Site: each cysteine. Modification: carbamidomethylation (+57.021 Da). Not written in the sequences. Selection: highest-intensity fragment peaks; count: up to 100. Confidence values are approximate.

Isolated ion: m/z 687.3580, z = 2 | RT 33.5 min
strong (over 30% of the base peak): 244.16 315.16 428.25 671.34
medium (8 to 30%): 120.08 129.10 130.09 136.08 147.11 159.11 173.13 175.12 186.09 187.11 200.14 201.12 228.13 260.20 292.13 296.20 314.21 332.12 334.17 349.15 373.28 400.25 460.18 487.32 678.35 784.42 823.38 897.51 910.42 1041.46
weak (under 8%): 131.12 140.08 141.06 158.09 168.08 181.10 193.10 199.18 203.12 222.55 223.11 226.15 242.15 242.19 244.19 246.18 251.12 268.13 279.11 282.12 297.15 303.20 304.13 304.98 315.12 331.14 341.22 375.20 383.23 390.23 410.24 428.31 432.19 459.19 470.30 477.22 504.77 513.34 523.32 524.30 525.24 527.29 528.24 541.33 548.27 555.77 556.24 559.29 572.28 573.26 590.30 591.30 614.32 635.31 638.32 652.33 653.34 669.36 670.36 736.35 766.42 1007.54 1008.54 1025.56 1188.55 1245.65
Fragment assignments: 147.11: y1 +K | 246.18: y2 +V | 303.20: y3 +G | 390.23: y4 +S | 527.29: y5 +H | 614.32: y6 +S | 671.34: y7 +G | 784.42: y8 +I | 897.51: y9 +L | 1025.56: y10 +Q | 1245.65: y12 +GY | 186.09: b2 +QG | 349.15: b3 +Y | 477.22: b4 +Q | 590.30: b5 +L | 129.10: y1-H2O | 130.09: y1-NH3 | 653.34: y7-H2O | 766.42: y8-H2O | 1007.54: y10-H2O | 1008.54: y10-NH3 | 504.77: y10-NH3++ | 168.08: b2-H2O | 331.14: b3-H2O | 332.12: b3-NH3 | 459.19: b4-H2O | 460.18: b4-NH3 | 572.28: b5-H2O | 573.26: b5-NH3 | 555.77: b11-H2O++ | 158.09: a2 | 678.35: precursor-H2O++ | 282.12: int. GSH | 136.08: imm. Y
Peptide: QGYQLIGSHSGVK
Confidence: 99%
PTMs: none
Chemical formula: C60H96N18O19
Calculated mass: 1372.7099 Da
Source protein: S-adenosyl-L-methionine-dependent tRNA 4-demethylwyosine synthase TYW1 (Tyw1, Q8BJM7)
Organism: Mus musculus
Observed mass: 1372.701 Da
Likely co-fragmented peptide: SVFMSSTSASGTGR, charge 2, m/z 687.81; its peaks: 175.12: y1 | 187.11: b2 | 334.17: b3 | 548.27: y6 | 635.31: y7 | 736.35: y8 | 823.38: y9 | 910.42: y10 | 1041.46: y11

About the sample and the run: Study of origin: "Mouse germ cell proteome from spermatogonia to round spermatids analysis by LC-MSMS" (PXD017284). The sample was obtained from Mus musculus. The sample: material: male germ cells; fraction: fraction 4. Proteins were proteolysed with trypsin. Instrument = Q Exactive HF; fragmentation = HCD.